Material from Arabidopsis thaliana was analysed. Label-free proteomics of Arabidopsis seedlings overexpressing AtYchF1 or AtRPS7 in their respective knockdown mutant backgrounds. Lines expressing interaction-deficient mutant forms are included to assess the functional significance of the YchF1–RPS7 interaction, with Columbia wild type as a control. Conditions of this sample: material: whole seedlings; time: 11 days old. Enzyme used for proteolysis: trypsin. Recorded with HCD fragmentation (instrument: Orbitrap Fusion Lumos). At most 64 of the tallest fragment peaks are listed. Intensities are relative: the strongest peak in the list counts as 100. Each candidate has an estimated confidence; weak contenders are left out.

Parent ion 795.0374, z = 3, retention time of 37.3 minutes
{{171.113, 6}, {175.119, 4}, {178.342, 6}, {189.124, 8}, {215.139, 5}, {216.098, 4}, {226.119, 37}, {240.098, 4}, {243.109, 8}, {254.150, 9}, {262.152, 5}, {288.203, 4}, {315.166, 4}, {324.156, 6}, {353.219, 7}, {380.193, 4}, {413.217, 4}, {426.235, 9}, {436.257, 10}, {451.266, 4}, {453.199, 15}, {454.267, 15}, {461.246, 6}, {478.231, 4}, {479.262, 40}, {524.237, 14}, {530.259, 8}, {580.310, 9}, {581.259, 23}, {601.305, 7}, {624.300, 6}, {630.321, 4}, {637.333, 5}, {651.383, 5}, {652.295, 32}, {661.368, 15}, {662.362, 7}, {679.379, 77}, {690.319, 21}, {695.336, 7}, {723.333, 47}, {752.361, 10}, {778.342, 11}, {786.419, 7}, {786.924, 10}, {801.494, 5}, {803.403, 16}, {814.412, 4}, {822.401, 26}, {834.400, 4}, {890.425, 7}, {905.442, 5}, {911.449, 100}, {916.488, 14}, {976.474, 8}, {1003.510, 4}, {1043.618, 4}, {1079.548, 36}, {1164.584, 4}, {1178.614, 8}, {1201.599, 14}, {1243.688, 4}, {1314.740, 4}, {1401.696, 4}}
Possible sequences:
1. ELEQQEYFDPTIAEEEREK | 0.60
Neutral mass: 2382.090 Da
Fragment assignments:
215.14  a2
601.31  y10²⁺
890.43  y7
1003.51  y8
1201.60  y10